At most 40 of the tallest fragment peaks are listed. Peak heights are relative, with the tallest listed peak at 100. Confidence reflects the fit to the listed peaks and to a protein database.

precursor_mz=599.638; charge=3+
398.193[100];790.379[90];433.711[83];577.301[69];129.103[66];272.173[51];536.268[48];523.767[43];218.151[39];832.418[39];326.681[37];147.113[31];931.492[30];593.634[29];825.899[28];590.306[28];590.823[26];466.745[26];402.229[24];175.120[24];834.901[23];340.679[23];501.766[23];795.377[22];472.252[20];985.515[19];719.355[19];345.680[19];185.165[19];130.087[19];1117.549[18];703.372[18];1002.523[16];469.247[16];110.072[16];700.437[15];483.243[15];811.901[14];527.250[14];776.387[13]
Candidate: SLRDAHDAVEERAEAK, confident
Share of listed intensity explained: 57%
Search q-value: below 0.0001
From protein: Response regulator (DVU_2580, Q728M3)
Location: 614-629
Organism: Nitratidesulfovibrio vulgaris
Stretches of unproven order: S1-D4, A5-H6, E11-E14
What each peak is: 147.113 is y(1)+, 218.151 is y(2)+, 703.372 is y(6)+, 832.418 is y(7)+, 931.492 is y(8)+, 1002.523 is y(9)+, 501.766 is y(9)++, 1117.549 is y(10)+, 472.252 is b(4)+, 340.679 is b(6)++, 795.377 is b(7)+, 398.193 is b(7)++, 433.711 is b(8)++, 483.243 is b(9)++, 790.379 is b(14)++, 825.899 is b(15)++, 129.103 is y(1)-H2O+, 130.087 is y(1)-NH3+, 593.634 is prec-H2O+++, 110.072 is immonium H

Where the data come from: Species listed for the study: Nitratidesulfovibrio vulgaris str. Hildenborough and Methanococcus maripaludis S2. Sample details: material: whole cells; medium: CCMA medium, anaerobic, 37 °C; time: stationary phase. The digestion used trypsin. The mass spectrometer used was Orbitrap Exploris 480, with HCD as the fragmentation method.